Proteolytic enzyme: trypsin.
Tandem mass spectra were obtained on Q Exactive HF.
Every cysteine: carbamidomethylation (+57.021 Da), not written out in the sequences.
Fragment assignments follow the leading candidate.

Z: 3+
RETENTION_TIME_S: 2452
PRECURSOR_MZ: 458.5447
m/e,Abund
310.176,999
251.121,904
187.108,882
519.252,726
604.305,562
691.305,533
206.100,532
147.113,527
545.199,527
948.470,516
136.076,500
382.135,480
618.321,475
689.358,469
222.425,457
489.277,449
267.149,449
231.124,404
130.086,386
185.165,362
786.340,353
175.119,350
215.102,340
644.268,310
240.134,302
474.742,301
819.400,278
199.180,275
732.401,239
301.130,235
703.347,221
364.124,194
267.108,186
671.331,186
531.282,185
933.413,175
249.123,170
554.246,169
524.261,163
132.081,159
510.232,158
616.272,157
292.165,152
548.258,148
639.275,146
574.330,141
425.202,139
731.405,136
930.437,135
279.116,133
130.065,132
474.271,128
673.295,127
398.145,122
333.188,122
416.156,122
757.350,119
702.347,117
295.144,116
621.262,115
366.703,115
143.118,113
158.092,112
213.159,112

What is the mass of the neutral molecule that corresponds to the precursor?
In daltons, 1372.612, from (m/z − 1.00728) × 3.

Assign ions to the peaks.
130.086 y1-NH3 | 136.076 imm(Y) | 147.113 y1 | 251.121 a2 | 279.116 b2 | 292.165 y2-H2O | 310.176 y2 | 364.124 HED-H2O internal | 382.135 HED internal | 425.202 y3 | 510.232 KHED internal | 545.199 HEDY internal | 548.258 y8++ | 554.246 y4 | 673.295 y5-H2O | 691.305 y5 | 819.400 y6 | 930.437 y7-H2O

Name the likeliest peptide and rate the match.
MFFEKHEDYK (confident, 99%)